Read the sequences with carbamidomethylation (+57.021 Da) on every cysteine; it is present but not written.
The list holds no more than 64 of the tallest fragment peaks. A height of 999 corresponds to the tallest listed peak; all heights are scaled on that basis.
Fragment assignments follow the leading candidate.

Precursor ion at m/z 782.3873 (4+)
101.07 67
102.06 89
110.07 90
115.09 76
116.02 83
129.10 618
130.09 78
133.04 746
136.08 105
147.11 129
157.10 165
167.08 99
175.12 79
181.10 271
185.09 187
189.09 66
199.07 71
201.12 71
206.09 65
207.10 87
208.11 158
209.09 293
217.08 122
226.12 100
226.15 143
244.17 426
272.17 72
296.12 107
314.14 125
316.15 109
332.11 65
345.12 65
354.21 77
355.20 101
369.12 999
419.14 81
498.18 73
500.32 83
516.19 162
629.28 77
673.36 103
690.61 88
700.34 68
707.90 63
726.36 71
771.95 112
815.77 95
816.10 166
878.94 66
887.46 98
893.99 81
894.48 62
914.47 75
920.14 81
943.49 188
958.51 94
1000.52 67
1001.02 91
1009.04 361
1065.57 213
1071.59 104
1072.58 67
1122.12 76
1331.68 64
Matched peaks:
- 147.11: y1
- 244.17: y2
- 500.32: y4
- 943.49: y8
- 1071.59: y9
- 707.90: y12++
- 771.95: y13++
- 893.99: y15++
- 958.51: y16++
- 1009.04: y17++
- 1065.57: y18++
- 1122.12: y19++
- 815.77: y21+++
- 920.14: y24+++
- 209.09: b2
- 369.12: b3
- 129.10: y1-H2O
- 130.09: y1-NH3
- 226.15: y2-H2O
- 354.21: y3-H2O
- 355.20: y3-NH3
- 1000.52: y17-NH3++
- 181.10: a2
- 157.10: internal PS-CO
- 167.08: internal PS-H2O
- 185.09: internal PS
- 189.09: internal SE-CO
- 199.07: internal SE-H2O
- 217.08: internal SE
- 226.12: internal QP
- 296.12: internal PSE-H2O
- 314.14: internal PSE
- 316.15: internal SDI
- 332.11: internal ESD
- 345.12: internal CPS
- 419.14: internal SESD
- 516.19: internal PSESD
- 629.28: internal PSESDI
- 101.07: Imm-Q
- 102.06: Imm-E
- 133.04: Imm-C(cam)
- 816.10: y21+++ iso1
- 1001.02: y17-NH3++ iso1
Call: [-17.0265]-QPCPSESDIITEEDKSKKKGQEEKQPK
Chance of being right: 0.99
Modifications: cyclisation to pyroglutamate on the N-terminus
Molecular formula: C131H216N36O50S
Species: Homo sapiens
Stretches of unproven order: Q1-P2, P4-E6, S7-D8, E13-D14, S16-K18, G20-E23, K24-Q25

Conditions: Organism: Homo sapiens. Sample conditions: material: peripheral blood mononuclear cells; treatment: inflammatory stimulation; extract: nuclear proteins; method: Q Exactive LC-MS/MS. Proteolysis: trypsin. The method of fragmentation was HCD.